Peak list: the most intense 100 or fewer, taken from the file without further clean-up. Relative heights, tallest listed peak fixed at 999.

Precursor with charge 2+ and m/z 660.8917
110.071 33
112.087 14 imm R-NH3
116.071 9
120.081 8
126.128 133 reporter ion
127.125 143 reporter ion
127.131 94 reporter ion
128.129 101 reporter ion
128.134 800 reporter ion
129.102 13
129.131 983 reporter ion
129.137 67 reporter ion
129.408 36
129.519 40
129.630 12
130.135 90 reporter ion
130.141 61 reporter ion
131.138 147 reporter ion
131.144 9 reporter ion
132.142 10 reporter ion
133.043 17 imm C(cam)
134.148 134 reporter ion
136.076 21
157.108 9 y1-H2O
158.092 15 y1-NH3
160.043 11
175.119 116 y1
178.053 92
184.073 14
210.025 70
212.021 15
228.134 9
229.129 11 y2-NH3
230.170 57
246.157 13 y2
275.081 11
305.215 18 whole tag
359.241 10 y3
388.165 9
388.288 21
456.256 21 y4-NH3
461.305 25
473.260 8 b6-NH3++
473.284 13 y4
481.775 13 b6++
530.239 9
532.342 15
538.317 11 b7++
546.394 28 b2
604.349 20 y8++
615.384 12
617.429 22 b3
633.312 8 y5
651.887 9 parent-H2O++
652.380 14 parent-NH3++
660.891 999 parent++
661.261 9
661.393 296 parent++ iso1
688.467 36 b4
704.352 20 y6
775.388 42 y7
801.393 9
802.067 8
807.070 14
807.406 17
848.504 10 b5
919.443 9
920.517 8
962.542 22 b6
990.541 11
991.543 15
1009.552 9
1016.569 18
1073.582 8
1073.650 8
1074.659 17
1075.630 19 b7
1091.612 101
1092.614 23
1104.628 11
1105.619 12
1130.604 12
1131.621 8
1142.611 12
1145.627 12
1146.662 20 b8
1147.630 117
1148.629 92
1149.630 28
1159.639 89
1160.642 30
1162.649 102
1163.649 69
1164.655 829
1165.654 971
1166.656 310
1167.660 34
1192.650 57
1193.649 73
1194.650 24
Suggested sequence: LK[TMTpro]AAC[Carbamidomethyl]NLAR - fairly confident
Formula: C50[13C]7H102N16[15N]2O15S; Calculated mass: 1319.7668 Da; Error: +1.5 ppm; Bond coverage: 8 of 8; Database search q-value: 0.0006; Protein match: ATP-dependent 6-phosphofructokinase, platelet type (Pfkp, Q9WUA3); Taxon: Mus musculus; Observed mass: 1319.769 Da

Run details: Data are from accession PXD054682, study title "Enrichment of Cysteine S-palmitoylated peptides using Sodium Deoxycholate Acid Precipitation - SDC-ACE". Species in the dataset: Acyrthosiphon pisum and Mus musculus. Recorded for this sample: material: tissue membrane protein fraction (pooled TMT mix of six tissues); tmt channels: kidney, heart, brain, liver, brown adipose tissue, white adipose tissue (2 replicates each), tissue mixture; extract: SDC-ACE enriched de-palmitoylated peptides; method: TMTpro labelling, high pH RP fractionation, Orbitrap Exploris 480, HCD; fraction: high pH fraction 04. Peptides were produced with trypsin as the protease. MS2 fragmentation method: HCD.